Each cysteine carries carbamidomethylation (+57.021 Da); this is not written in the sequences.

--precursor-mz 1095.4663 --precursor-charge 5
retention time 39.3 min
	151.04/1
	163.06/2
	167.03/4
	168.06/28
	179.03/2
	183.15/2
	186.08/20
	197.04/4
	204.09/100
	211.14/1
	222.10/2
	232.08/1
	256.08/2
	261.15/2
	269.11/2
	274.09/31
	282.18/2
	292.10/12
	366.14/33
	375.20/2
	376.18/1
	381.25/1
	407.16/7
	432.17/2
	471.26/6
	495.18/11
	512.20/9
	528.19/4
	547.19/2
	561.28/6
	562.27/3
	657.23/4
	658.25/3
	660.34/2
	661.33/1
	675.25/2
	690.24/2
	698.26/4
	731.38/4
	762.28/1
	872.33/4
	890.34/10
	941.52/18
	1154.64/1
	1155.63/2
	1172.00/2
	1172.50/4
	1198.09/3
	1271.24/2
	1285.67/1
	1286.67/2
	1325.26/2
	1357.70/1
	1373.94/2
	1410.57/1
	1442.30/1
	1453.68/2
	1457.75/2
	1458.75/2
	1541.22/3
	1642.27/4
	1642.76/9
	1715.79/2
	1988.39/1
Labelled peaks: none
Potential peptides: no peptide assigned
Observed mass: 5472.295 Da

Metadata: For digestion, trypsin was used. Method used for fragmentation: HCD.